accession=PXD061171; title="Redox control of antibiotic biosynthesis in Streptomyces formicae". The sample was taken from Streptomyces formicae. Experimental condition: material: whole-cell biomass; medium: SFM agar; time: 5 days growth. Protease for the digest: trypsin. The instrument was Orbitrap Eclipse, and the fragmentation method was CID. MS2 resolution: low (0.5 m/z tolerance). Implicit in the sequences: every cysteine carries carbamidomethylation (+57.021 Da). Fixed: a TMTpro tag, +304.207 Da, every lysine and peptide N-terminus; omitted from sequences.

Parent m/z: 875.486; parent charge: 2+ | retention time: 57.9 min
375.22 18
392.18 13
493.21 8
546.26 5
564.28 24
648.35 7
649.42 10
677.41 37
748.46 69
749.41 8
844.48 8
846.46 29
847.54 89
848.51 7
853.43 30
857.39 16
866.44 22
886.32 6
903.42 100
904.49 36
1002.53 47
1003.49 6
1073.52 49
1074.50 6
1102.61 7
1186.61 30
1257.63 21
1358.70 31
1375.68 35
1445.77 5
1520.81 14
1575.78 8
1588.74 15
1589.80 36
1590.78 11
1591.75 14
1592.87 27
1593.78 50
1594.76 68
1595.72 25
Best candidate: STALAVGPTGTDVTR [almost certain]
Mods: only the fixed ones | Molecular formula: C68[13C]7H129N19[15N]2O26 | Matched intensity: 65% | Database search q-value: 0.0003 | Protein match: Putative oxidoreductase (Putative secreted protein) (KY5_7082, A0A291QJV4) | Location: 318-332 | Organism: Streptomyces formicae | Observed mass: 1748.957 Da
Ion assignments:
y3	375.22
b1	392.18
b2	493.21
b3-H2O	546.26
b3	564.28
y6	648.35
a4	649.42
b4	677.41
b5	748.46
y8	846.46
b6	847.54
b6 iso1	848.51
precursor-H2O^2	866.44
y9-NH3	886.32
y9	903.42
y10	1002.53
y10 iso1	1003.49
y11	1073.52
y11 iso1	1074.50
b9	1102.61
y12	1186.61
y13	1257.63
y14	1358.70
b12	1375.68
b14	1575.78